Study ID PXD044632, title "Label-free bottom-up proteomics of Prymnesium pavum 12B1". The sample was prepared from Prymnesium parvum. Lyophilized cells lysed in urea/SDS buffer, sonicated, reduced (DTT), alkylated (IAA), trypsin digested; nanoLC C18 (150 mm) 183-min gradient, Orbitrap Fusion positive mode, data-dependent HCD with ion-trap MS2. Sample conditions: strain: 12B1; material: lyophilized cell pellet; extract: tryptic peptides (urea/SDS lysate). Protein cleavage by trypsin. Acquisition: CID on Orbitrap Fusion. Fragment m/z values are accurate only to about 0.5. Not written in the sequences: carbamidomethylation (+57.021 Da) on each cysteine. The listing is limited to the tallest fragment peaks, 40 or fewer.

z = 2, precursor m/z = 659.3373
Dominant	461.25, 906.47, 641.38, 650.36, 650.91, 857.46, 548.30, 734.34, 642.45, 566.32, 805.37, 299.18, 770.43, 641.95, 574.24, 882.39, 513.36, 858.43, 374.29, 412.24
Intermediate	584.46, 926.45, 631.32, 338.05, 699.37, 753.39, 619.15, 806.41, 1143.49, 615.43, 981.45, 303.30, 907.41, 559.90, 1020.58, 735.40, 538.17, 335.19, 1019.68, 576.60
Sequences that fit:
1. AVQITADASSAQR, 0.99
Modifications: none
Chemical formula: C53H92N18O21
Error: -6.4 ppm
Cleavages seen: 11 of 12
Organism: Prymnesium parvum
Order not shown by the fragments: A1-V2
Interpreted peaks:
- 303.30: y_2+
- 374.29: y_3+
- 461.25: y_4+
- 548.30: y_5+
- 734.34: y_7+
- 805.37: y_8+
- 906.47: y_9+
- 1019.68: y_10+
- 574.24: y_11++
- 299.18: b_3+
- 412.24: b_4+
- 513.36: b_5+
- 584.46: b_6+
- 699.37: b_7+
- 770.43: b_8+
- 857.46: b_9+
- 1143.49: b_12+
- 566.32: b_6-H2O+
- 753.39: b_8-NH3+
- 926.45: b_10-H2O+
- 650.36: prec-H2O++
- 735.40: y_7+ isotope
- 806.41: y_8+ isotope
- 858.43: b_9+ isotope
- 907.41: y_9+ isotope